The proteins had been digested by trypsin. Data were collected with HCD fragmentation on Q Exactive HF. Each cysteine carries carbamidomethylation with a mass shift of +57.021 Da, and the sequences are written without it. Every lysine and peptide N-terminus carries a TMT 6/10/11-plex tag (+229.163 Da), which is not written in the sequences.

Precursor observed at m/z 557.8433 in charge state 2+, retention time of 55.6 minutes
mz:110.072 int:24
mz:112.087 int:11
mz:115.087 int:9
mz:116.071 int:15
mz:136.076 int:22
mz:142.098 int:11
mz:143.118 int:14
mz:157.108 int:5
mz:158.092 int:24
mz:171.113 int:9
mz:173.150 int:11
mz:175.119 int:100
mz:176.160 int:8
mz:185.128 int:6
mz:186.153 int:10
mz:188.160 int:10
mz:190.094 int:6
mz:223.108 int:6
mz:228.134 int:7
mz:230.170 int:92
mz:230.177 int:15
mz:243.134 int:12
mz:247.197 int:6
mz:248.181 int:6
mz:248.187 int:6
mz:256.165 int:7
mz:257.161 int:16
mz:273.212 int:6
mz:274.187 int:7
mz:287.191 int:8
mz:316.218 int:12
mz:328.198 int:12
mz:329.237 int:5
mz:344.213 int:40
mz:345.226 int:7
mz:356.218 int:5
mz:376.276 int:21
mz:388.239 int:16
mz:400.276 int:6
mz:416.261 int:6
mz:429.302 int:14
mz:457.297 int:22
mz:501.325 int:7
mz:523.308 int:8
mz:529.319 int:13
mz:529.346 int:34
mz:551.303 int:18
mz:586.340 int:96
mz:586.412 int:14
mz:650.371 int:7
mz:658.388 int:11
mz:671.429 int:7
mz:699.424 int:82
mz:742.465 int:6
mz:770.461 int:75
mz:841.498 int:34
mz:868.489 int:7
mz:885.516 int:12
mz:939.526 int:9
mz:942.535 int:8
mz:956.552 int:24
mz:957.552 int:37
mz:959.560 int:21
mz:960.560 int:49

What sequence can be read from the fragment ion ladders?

The precursor ion (m/z 557.8433, charge 2+) has a neutral mass of 1113.672 Da.

Take water plus a proton (19.018) as the start and read the y series from the C-terminus:
y1 175.119: +156.101 = R
y2 274.187: +99.068 = V
y3 345.226: +71.039 = A
y4 416.261: +71.035 = A
y5 529.346: +113.085 = L/I
y6 658.388: +129.042 = E
How far from the last y ion to MH+? 456.29 = possibly A + R, or L/I + N, or Q + V, after taking off the terminal +229.16

b-ion ladder, read starting at the N-terminus, from a single proton (1.007):
b1 344.213: +343.206 = N with the terminal +229.16
b2 457.297: +113.084 = L/I
b3 586.340: +129.043 = E
b4 699.424: +113.084 = L/I
b5 770.461: +71.037 = A
b6 841.498: +71.037 = A
Last b ion to whole peptide (MH+, less water): 255.17 = possibly R + V

Matched peptide: NLELAAVR. Calculated mass: 1113.671 Da. These steps cannot tell L from I.

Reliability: 0.99
Assignments: 112.087 = R-17 immonium, 143.118 = int. AV-28, 157.108 = y1-18, 158.092 = y1-17, 171.113 = int. AV, 175.119 = y1, 185.128 = int. LA, 230.170 = cleaved tag, 243.134 = int. LE, 256.165 = int. LAA, 257.161 = y2-17, 274.187 = y2, 316.218 = a1, 328.198 = y3-17, 344.213 = b1, 345.226 = y3, 356.218 = int. LEL, 416.261 = y4, 429.302 = a2, 457.297 = b2, 529.346 = y5, 586.340 = b3, 658.388 = y6, 671.429 = a4, 699.424 = b4, 742.465 = a5, 770.461 = b5, 841.498 = b6